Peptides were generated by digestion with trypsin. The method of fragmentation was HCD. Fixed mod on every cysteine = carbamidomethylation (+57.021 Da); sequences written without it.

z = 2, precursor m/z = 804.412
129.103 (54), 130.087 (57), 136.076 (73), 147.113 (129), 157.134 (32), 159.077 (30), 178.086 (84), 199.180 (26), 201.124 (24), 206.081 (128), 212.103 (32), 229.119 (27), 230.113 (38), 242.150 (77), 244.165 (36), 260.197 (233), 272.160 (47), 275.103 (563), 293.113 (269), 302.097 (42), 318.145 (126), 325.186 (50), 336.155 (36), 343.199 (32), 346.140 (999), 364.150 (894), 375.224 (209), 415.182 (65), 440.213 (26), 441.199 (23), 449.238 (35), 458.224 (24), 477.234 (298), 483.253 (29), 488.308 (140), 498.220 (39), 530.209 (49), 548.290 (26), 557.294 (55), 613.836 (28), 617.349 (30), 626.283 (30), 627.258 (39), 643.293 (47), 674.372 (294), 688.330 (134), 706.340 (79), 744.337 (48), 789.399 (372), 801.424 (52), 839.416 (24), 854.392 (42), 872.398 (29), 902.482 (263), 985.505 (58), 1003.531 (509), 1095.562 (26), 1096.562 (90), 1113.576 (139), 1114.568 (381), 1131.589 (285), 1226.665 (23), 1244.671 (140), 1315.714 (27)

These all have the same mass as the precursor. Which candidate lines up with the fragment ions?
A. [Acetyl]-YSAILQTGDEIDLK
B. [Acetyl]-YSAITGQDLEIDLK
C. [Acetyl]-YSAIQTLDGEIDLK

The answer is [Acetyl]-YSAIQTLDGEIDLK, option C. Matched fragment ions of the b and y series: 13 for A, 12 for B and 17 for C.

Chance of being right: 0.99
Peak identities:
y1 147.113
y2 260.197
y3 375.224
y4 488.308
y5 617.349
y6 674.372
y7 789.399
y8 902.482
y9 1003.531
y10 1131.589
y11 1244.671
y12 1315.714
b1 206.081
b2 293.113
b3 364.150
b4 477.234
b6 706.340
y1-18 129.103
y1-17 130.087
y10-18 1113.576
y10-17 1114.568
y10-18(2+) 557.294
y11-18 1226.665
y11-18(2+) 613.836
b2-18 275.103
b3-18 346.140
b6-18 688.330
a1 178.086
a3 336.155
a4 449.238
int SA 159.077
int LD-28 201.124
int QT-18 212.103
int LD 229.119
int QT 230.113
int IQ 242.150
int SAI 272.160
int DGE 302.097
int IQT-18 325.186
int IQT 343.199
int LDGE 415.182
int QTLD 458.224
imm. Y 136.076